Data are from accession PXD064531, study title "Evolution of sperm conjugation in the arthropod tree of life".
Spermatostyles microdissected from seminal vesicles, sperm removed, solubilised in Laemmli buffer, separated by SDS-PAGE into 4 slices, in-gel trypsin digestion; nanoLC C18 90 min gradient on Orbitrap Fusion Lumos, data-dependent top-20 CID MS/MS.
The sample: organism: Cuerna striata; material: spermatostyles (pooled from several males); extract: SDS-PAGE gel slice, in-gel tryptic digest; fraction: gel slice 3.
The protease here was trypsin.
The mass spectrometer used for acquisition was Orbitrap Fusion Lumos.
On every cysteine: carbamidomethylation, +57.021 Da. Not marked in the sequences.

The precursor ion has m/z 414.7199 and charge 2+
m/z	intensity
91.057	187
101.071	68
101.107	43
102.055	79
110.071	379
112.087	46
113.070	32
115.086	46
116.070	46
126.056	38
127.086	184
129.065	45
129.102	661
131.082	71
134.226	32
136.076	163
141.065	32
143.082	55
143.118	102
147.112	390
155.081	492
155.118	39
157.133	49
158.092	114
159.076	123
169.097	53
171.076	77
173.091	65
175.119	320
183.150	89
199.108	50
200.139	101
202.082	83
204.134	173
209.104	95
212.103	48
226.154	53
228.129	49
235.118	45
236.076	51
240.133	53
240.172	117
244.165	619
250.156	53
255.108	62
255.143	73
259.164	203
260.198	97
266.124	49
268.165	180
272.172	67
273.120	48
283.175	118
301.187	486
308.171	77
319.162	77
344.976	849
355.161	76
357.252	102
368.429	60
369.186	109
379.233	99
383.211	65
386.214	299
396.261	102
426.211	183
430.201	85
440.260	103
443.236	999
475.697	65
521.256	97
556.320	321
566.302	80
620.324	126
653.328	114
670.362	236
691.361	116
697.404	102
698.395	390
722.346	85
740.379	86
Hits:
- ASNLGPNR 98%
Elemental formula: C33H57N13O12 | Explained intensity: 26% | Bond coverage: 5 of 7 | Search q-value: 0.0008 | Source protein: RIB43A-like with coiled-coils protein 2 (g.22083, A0A1B6F0L8) | Protein positions: 22-29 | Neutral mass: 827.425 Da | Order not shown by the fragments: A1-S2, P6-N7
Matched peaks: 443.236 -> y4 | 556.320 -> y5 | 175.119 -> y1 | 386.214 -> y3 | 670.362 -> y6 | 426.211 -> y4-NH3 | 268.165 -> LGP internal | 159.076 -> b2 | 158.092 -> y1-NH3 | 369.186 -> y3-NH3 | 131.082 -> a2 | 255.108 -> b3-H2O | 273.120 -> b3 | 112.087 -> imm R-NH3 | 141.065 -> b2-H2O